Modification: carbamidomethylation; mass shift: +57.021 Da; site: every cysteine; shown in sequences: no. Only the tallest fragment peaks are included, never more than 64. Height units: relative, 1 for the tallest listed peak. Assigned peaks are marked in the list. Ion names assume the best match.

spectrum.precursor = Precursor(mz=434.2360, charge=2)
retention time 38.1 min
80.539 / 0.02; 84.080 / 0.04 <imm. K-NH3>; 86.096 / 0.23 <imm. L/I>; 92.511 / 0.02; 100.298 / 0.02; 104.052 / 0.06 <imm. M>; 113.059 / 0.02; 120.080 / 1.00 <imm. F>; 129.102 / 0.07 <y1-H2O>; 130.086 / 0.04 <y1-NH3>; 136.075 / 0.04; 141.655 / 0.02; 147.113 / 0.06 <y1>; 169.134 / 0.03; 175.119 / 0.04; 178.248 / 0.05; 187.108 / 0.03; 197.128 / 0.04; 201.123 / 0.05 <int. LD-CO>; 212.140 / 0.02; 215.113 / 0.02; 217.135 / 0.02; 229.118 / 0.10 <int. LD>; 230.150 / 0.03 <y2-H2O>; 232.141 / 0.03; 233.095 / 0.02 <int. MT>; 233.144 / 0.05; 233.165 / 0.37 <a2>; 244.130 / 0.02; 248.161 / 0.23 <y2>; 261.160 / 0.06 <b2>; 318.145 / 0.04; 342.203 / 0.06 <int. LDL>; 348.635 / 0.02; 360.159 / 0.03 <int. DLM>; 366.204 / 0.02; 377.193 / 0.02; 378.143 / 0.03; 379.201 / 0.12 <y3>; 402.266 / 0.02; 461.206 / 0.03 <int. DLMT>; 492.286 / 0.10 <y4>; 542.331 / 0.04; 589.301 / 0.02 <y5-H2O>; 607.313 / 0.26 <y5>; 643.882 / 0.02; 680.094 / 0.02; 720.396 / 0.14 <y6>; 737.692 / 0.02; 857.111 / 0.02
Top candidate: FLDLMTK, high, 99%
Modified residues: none | Explained intensity: 80% | Backbone bonds with an ion: 6 of 6 | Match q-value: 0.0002 | Neutral mass: 866.457 Da | Order not fixed by the main ion series: none

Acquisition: Organism(s): Prevotella intermedia ATCC 25611 = DSM 20706. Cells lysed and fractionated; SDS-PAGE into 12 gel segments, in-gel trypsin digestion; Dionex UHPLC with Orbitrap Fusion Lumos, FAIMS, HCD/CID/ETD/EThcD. The protease here was trypsin. Instrument | Orbitrap Fusion Lumos.